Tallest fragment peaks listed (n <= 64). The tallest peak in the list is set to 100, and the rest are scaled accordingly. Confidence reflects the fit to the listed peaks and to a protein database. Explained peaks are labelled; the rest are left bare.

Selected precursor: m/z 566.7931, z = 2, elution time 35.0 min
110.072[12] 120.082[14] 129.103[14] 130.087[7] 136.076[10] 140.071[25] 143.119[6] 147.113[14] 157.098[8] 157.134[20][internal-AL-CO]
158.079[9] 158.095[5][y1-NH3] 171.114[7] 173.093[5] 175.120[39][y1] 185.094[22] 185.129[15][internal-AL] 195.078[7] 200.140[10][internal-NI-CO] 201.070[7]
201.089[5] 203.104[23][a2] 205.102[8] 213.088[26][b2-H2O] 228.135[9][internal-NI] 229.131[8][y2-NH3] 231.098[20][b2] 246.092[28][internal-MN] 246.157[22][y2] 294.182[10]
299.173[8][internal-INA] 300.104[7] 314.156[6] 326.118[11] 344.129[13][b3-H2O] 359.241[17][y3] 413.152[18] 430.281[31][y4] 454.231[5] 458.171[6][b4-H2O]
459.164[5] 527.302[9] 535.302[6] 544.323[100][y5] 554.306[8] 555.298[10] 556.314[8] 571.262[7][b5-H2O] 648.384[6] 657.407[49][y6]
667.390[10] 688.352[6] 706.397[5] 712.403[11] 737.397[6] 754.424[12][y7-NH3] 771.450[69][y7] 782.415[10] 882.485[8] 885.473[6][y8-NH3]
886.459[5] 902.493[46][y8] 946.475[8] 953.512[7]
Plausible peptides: {"ETMNINALAR": 0.99}
Modifications: none
Formula: C46H81N15O16S
Precursor mass error: +0.9 ppm
Intensity explained: 62%
Bond coverage: 8 of 9

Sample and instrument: Enzymatic digestion was performed using trypsin. Fragmentation was carried out by HCD.